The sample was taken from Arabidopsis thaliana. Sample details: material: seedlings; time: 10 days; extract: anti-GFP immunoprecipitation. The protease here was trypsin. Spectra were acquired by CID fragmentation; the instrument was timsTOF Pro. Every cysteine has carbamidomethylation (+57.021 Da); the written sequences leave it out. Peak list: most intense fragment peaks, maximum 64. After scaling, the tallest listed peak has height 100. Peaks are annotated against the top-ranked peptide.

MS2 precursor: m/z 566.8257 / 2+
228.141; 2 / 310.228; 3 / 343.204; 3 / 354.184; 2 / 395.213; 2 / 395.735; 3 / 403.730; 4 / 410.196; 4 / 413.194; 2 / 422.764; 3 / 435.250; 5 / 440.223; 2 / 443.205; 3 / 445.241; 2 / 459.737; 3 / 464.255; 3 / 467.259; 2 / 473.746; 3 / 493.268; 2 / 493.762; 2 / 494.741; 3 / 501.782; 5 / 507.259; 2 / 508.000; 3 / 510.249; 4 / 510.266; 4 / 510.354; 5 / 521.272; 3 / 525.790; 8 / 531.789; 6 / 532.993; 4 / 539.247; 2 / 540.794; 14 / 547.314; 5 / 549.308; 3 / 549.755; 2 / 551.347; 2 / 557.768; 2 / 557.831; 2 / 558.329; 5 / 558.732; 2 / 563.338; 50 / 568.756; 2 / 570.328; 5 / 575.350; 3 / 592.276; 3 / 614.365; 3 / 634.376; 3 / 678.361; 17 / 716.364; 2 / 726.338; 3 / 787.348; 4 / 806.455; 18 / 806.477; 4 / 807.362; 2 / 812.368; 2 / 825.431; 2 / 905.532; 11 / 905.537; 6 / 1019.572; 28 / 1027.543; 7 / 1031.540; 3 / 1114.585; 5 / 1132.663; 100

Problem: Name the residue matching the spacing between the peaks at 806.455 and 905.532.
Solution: The gap is 99.077, which matches valine (V), residue mass 99.068.

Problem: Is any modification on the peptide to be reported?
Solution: No reportable modification.

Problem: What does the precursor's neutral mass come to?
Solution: 1131.637 Da, which is the difference m/z − 1.00728 multiplied by 2.

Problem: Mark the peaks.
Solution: y4 = 563.338; y5 = 678.361; y6 = 806.455; y6²⁺ = 403.730; y7 = 905.532; y8 = 1019.572; b5 = 570.328; y6-NH3²⁺ = 395.213; y8-NH3²⁺ = 501.782; precursor-H2O²⁺ = 557.831; precursor-NH3²⁺ = 558.329

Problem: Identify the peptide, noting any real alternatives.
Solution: INVKDPYKR [high]

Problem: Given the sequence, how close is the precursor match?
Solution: A theoretical m/z of 566.8273 puts the error at -2.8 ppm.

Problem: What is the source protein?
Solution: Protein CHAPERONE-LIKE PROTEIN OF POR1, chloroplastic (C24_LOCUS15357, A0A5S9XJR6), residues 173 to 181; number of other genes with the same peptide: 4.

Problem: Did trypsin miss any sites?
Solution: Number missed: 2, directly after K4 and K8.